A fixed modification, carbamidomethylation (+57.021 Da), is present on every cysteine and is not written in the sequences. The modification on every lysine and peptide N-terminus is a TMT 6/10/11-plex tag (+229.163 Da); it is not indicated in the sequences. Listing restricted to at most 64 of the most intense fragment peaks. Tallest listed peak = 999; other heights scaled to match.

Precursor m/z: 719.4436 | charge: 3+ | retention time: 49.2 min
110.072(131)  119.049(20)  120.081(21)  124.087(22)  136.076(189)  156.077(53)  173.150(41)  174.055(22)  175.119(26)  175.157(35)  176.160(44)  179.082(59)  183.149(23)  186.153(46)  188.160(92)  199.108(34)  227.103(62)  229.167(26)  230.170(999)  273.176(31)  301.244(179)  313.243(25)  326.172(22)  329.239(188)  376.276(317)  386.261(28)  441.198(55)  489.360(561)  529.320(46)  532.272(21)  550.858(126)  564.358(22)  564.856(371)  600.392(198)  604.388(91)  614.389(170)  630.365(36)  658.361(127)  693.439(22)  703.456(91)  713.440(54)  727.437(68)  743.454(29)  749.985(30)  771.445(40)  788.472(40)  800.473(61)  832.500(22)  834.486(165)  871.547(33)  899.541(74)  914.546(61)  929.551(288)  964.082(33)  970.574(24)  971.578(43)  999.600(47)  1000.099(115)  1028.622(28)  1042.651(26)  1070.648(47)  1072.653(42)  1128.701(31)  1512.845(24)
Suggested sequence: VE[Methyl]GEIKVPEVDIK
P(correct): 0.85
PTMs: methylation on E2
Elemental formula: C90[13C]12H173N18[15N]3O28
Error: +0.8 ppm
Bond coverage: 11 of 12
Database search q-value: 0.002
From protein: AHNAK nucleoprotein (Ahnak, E9Q616)
Species: Mus musculus
Identified fragments: 199.11: internal-PE-CO, 227.10: internal-PE, 230.17: intact tag, 301.24: a1, 326.17: internal-VPE, 329.24: b1, 376.28: y1, 441.20: internal-PEVD, 489.36: y2, 529.32: b3, 564.86: b6++, 600.39: internal-EIK, 604.39: y3, 614.39: b7++, 630.37: a4, 658.36: b4, 693.44: y8++, 703.46: y4, 713.44: parent-H2O+++, 727.44: b9++, 743.45: a5, 749.99: y9++, 771.45: b5, 832.50: y5, 834.49: b11++, 914.55: y12++, 929.55: y6, 1028.62: y7, 1128.70: b6

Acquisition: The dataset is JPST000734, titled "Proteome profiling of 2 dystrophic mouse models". Origin (species): Mus musculus. The sample: strain: C57BL/6 background; material: tibialis anterior muscle; health: mixed: healthy and Duchenne muscular dystrophy models; time: 16 weeks of age; multiplexed genotypes: wild type, mdx, mdx52 (3 mice each); fraction: IEF fraction 66. Proteins were proteolysed with trypsin. MS/MS on Q Exactive, fragmentation by HCD.